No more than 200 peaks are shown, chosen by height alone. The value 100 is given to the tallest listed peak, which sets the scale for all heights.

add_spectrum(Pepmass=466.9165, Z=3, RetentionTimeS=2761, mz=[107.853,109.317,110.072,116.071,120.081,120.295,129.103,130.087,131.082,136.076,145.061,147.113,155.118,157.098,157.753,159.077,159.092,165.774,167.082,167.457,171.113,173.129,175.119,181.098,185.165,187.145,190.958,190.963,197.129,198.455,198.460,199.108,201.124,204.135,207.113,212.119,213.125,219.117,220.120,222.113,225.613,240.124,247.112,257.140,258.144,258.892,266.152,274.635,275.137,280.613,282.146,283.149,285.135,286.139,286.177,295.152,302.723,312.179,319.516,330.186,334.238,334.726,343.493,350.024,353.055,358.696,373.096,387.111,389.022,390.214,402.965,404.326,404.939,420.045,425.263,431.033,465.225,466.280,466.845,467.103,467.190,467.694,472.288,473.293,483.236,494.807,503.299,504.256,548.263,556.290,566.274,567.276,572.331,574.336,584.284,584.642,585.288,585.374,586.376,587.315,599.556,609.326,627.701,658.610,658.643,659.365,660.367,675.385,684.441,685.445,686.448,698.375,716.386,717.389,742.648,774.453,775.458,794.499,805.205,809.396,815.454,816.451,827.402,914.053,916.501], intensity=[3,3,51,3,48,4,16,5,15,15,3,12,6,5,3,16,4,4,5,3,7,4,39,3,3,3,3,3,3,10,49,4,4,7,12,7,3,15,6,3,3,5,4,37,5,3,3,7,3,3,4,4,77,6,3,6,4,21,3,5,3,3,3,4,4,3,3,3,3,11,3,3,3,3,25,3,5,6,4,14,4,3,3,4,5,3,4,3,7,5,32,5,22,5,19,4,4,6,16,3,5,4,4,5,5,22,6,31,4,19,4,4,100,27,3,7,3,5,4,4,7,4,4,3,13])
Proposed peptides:
1) HFPTTVGSFLHR - secure, 99%
Modifications: none | Chemical formula: C65H95N19O16 | Error: +5.2 ppm | Share of listed intensity explained: 56% | Protein: Malignant fibrous histiocytoma-amplified sequence 1 (MFHAS1, Q9Y4C4) | Position in protein: 511-522 | Organism: Homo sapiens | Observed mass: 1397.728 Da
Peaks accounted for: 175.119 y(1); 312.179 y(2); 425.263 y(3); 572.331 y(4); 659.365 y(5); 330.186 y(5) 2+; 716.386 y(6); 358.696 y(6) 2+; 815.454 y(7); 916.501 y(8); 285.135 b(2); 483.236 b(4); 584.284 b(5); 827.402 b(8); 295.152 y(2)-NH3; 698.375 y(6)-H2O; 465.225 b(4)-H2O; 566.274 b(5)-H2O; 809.396 b(8)-H2O; 257.140 a(2); 556.290 a(5); 129.103 internal VG-CO; 145.061 internal GS; 157.098 internal VG; 171.113 internal PT-CO; 173.129 internal TV-CO; 181.098 internal PT-H2O; 199.108 internal PT; 201.124 internal TV; 258.144 internal TVG; 110.072 Imm-H; 120.081 Imm-F; 286.139 b(2) isotope; 567.276 b(5)-H2O isotope; 585.288 b(5) isotope; 660.367 y(5) isotope; 717.389 y(6) isotope; 816.451 y(7) isotope

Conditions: Origin (species): Homo sapiens. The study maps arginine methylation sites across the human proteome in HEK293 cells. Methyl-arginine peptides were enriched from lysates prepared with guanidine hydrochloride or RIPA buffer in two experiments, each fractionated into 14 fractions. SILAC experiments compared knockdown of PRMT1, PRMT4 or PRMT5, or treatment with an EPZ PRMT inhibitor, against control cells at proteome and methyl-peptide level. Experimental condition: strain: HEK293; material: cells; fraction: 12. Proteins were cut into peptides with trypsin. MS/MS fragmentation: HCD.